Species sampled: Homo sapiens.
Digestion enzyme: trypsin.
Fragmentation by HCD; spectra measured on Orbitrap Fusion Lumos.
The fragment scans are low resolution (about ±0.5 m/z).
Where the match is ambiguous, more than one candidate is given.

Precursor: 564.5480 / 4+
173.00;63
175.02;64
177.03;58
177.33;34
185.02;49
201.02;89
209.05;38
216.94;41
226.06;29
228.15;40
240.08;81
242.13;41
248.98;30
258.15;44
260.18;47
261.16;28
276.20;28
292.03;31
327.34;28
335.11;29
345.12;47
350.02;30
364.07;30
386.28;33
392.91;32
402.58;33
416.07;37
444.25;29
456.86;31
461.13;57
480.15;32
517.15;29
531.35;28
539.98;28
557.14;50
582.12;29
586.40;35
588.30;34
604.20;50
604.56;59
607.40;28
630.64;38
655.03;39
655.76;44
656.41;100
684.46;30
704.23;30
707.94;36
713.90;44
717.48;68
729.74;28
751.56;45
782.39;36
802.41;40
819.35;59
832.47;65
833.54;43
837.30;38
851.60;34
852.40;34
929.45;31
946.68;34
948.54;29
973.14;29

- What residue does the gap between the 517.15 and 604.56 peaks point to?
  gap=87.41; residue=serine (S); residue mass=87.03

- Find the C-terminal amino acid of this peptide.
  Lysine (K).

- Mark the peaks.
  260.18 = y2; 517.15 = y4; 604.56 = y5; 717.48 = y6; 832.47 = y7; 655.03 = y11++; 684.46 = y18+++; 276.20 = b3; 557.14 = b6; 819.35 = b8; 582.12 = b11++; 655.76 = b12++; 242.13 = y2-H2O; 177.03 = a2; 833.54 = y7 isotope

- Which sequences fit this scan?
  1. GFAHGSVYKSEFIDLSEKIK 99%